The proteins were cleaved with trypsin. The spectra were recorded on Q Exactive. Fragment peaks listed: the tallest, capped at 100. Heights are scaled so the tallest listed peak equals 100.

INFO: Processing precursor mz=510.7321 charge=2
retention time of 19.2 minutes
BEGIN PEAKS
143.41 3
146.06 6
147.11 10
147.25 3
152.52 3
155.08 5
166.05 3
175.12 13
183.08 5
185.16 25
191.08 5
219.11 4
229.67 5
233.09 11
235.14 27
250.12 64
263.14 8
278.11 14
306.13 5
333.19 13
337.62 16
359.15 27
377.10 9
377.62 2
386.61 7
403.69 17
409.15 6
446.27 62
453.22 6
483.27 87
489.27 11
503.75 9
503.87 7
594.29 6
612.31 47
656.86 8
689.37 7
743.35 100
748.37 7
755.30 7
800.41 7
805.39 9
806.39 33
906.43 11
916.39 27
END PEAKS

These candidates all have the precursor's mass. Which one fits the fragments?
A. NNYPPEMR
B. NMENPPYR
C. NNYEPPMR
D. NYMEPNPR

D: NYMEPNPR.

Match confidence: confident
Peak labels: 175.12 -> y_1; 250.12 -> a_2; 278.11 -> b_2; 409.15 -> b_3; 483.27 -> y_4; 594.29 -> y_5-H2O; 612.31 -> y_5; 743.35 -> y_6